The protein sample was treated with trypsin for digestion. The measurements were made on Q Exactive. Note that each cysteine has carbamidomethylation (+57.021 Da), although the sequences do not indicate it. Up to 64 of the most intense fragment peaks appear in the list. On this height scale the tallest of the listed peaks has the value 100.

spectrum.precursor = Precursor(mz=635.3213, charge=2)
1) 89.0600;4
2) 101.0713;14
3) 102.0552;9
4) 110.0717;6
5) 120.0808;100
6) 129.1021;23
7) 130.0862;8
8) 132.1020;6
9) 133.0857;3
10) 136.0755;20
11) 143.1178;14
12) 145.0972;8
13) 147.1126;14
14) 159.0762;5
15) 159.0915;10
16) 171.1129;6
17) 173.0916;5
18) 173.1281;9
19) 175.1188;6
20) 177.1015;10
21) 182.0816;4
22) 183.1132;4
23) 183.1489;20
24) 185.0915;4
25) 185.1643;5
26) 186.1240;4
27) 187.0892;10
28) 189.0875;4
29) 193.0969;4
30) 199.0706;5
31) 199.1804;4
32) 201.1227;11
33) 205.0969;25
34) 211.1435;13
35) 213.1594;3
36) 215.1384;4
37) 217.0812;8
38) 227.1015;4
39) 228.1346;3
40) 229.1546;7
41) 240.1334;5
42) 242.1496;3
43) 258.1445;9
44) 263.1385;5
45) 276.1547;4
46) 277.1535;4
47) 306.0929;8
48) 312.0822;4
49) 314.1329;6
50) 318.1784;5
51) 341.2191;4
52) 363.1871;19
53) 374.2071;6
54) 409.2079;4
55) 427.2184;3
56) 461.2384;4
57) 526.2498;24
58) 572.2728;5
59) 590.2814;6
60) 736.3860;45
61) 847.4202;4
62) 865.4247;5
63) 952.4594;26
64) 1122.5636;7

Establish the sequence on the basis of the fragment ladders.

At charge 2+, a precursor m/z of 635.3213 gives a neutral mass of 1268.628 Da.

Reading from the C-terminal end, the y series starts at water plus a proton (19.018):
y1 147.1126: +128.0948 = K
y2 276.1547: +129.0421 = E
y3 363.1871: +87.0324 = S
y4 526.2498: +163.0627 = Y
y6 736.3860: +210.1362 = a gap (could be L/I + P, in either order)
y7 865.4247: +129.0387 = E
y8 952.4594: +87.0347 = S
y10 1122.5636: +170.1042 = a gap (could be A + V, or G + L/I, in either order)
Delta mass, final y ion to intact peptide (MH+): 147.07 = F

For the b series, read from the N-terminus and start from a proton (1.007):
b2 205.0969: +204.0896 = a gap (could be F + G, in either order)
b3 318.1784: +113.0815 = L/I

b 205.0969 plus y 1122.5636 differs from the neutral mass plus two protons by 57.02 = G

Combined: FGLSE(210.1362 Da)YSEK. These steps give only the mass of each gap. L is written for L/I.

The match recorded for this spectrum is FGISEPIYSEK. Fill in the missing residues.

- PI: calculated 210.137, observed 210.1362
Peptide mass: 1268.629 Da (calculated).

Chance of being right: 99%
Fragment matches: 147.1126 y1, 276.1547 y2, 363.1871 y3, 526.2498 y4, 736.3860 y6, 865.4247 y7, 952.4594 y8, 1122.5636 y10, 205.0969 b2, 318.1784 b3, 129.1021 y1-H2O, 130.0862 y1-NH3, 258.1445 y2-H2O, 847.4202 y7-H2O, 177.1015 a2, 143.1178 internal GI-CO, 171.1129 internal GI, 173.1281 internal IS-CO, 183.1132 internal IS-H2O, 183.1489 internal PI-CO, 189.0875 internal SE-CO, 199.0706 internal SE-H2O, 201.1227 internal IS, 211.1435 internal PI, 217.0812 internal SE, 227.1015 internal EP, 277.1535 internal IY, 314.1329 internal SEP, 374.2071 internal PIY, 427.2184 internal ISEP, 461.2384 internal PIYS, 590.2814 internal PIYSE, 102.0552 immonium E, 120.0808 immonium F, 136.0755 immonium Y